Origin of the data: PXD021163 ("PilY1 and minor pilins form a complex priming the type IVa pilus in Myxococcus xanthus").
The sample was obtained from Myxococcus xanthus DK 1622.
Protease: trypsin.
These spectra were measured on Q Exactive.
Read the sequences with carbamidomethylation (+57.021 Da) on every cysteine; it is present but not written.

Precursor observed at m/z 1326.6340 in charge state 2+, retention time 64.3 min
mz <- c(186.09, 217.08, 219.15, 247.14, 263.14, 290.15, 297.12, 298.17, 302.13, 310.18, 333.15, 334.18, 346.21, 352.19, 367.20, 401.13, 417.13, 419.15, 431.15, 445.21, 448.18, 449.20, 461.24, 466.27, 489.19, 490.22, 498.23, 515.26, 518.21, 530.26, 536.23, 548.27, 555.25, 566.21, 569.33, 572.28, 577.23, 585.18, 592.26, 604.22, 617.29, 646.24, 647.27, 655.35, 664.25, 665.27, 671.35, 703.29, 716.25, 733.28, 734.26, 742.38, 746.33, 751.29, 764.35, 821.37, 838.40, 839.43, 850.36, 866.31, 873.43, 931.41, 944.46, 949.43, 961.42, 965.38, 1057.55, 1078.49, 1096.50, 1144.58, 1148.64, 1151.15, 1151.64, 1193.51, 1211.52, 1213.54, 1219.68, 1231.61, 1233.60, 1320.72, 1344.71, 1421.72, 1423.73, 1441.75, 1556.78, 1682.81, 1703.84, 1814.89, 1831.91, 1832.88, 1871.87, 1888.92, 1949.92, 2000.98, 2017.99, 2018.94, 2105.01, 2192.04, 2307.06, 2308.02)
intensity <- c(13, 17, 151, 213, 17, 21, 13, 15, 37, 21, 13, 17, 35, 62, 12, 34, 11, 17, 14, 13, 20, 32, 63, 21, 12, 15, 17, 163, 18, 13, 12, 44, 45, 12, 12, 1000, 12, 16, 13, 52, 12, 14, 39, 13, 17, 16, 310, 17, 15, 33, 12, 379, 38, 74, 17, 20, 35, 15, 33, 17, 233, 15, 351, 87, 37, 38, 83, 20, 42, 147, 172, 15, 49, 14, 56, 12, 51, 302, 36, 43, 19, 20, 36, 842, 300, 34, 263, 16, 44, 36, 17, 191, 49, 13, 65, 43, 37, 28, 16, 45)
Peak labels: 290.15 [y2] | 515.26 [y4] | 572.28 [y5] | 671.35 [y6] | 742.38 [y7] | 873.43 [y8] | 944.46 [y9] | 1057.55 [y10] | 1144.58 [y11] | 1231.61 [y12] | 1344.71 [y13] | 1441.75 [y14] | 1556.78 [y15] | 1703.84 [y16] | 1831.91 [y17] | 1888.92 [y18] | 2105.01 [y20] | 2192.04 [y21] | 2307.06 [y22] | 247.14 [b2] | 346.21 [b3] | 461.24 [b4] | 548.27 [b5] | 764.35 [b7] | 821.37 [b8] | 949.43 [b9] | 1096.50 [b10] | 1211.52 [b11] | 498.23 [y4-NH3] | 555.25 [y5-NH3] | 1423.73 [y14-H2O] | 1814.89 [y17-NH3] | 530.26 [b5-H2O] | 617.29 [b6-H2O] | 746.33 [b7-H2O] | 931.41 [b9-H2O] | 1078.49 [b10-H2O] | 1193.51 [b11-H2O] | 219.15 [a2] | 186.09 [GQ internal] | 217.08 [SE internal] | 298.17 [PIS internal] | 302.13 [VDS internal] | 333.15 [GQF internal] | 448.18 [GQFD internal] | 569.33 [PISSIA internal]
Interpretation: FVVDSSEGQFDPISSIAMAVGPQDR - high
PTMs: none
Calculated mass: 2651.2537 Da
Precursor error: -0.1 ppm
Explained intensity: 79%
Protein: Lipoprotein (MXAN_1342, Q1DCM4)
Measured neutral mass: 2651.253 Da
Residues whose order the peaks leave open: F1-V2, S6-E7, P22-Q23, D24-R25